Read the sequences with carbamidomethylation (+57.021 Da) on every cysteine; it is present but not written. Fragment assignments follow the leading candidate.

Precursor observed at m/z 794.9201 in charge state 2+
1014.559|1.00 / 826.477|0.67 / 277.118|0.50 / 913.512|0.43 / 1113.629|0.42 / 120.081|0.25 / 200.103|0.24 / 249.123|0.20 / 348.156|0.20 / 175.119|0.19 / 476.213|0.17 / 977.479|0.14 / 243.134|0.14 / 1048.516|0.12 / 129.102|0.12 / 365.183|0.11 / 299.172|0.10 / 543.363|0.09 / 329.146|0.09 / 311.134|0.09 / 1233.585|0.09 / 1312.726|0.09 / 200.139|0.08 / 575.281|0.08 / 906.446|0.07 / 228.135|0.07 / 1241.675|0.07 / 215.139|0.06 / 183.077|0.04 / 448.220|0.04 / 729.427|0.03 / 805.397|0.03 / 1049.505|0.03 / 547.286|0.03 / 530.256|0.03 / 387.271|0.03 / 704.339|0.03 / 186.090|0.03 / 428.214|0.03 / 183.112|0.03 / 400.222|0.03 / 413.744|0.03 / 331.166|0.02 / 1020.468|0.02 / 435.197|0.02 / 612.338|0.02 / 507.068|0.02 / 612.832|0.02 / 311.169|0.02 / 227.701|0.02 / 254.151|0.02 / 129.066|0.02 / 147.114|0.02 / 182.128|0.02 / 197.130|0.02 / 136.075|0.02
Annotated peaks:
175.119 y1 +R
387.271 y3 +LV
543.363 y5 +GV
729.427 y7 +GE
826.477 y8 +P
413.744 y8++
913.512 y9 +S
1014.559 y10 +T
1113.629 y11 +V
1241.675 y12 +Q
1312.726 y13 +A
277.118 b2 +FE
348.156 b3 +A
476.213 b4 +Q
575.281 b5 +V
612.338 y12-H2O++
612.832 y12-NH3++
249.123 a2
448.220 a4
547.286 a5
200.103 int AQ
200.139 int QV-CO
228.135 int QV
299.172 int AQV
311.134 int EAQ-H2O
329.146 int EAQ
400.222 int AQVT
428.214 int EAQV
120.081 imm(F)
First choice: FEAQVTSPGEGVLVR, 99%
Formula: C70H113N19O23 | Matched intensity: 80% | Cleavages seen: 10 of 14 | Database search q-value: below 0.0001
Apparently also in the isolation window: LELGQAATTWNASAR, 2+, precursor 794.91. Ions: b2 243.134, y7 805.397, y8 906.446, y9 977.479, y10 1048.516

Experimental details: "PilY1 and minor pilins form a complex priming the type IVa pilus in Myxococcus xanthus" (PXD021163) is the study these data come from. Taxonomy: Myxococcus xanthus DK 1622. Recorded for this sample: strain: DK1622 derivative. Proteins were proteolysed with trypsin. Recorded on Q Exactive.